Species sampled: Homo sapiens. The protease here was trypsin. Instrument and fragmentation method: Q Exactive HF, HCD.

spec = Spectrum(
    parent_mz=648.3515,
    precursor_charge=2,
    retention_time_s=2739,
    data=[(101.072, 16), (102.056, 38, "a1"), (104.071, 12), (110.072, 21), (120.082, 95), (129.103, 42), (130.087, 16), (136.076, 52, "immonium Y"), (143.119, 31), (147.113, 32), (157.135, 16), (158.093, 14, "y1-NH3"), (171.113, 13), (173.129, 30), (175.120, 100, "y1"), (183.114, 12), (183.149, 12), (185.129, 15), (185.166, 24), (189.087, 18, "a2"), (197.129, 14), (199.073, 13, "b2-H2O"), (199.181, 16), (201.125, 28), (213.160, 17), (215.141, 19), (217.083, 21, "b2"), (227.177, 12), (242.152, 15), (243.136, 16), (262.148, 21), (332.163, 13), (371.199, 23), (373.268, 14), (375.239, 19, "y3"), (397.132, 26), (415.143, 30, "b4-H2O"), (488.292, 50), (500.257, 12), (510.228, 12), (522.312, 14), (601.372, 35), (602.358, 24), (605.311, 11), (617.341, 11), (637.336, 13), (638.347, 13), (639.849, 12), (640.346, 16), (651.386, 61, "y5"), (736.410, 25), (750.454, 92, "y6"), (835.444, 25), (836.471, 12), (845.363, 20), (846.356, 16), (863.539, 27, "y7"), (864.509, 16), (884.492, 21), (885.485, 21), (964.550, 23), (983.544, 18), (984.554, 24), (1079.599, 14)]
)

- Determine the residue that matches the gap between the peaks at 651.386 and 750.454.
  gap=99.068; residue=valine (V); residue mass=99.068

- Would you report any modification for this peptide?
  No, nothing to report.

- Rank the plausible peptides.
  1. ESDTIVYLLSR (prob. 99%)

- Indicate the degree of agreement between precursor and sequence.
  Calculation gives m/z 648.3457, hence an error of +8.9 ppm.

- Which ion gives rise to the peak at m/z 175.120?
  The identity of the m/z 175.120 peak is y1: the last residue (R), charge 1+.

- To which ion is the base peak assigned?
  m/z 175.120, ion y1, the last residue (R), charge 1+.

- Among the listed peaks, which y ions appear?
  y1, y3, y5, y6 and y7.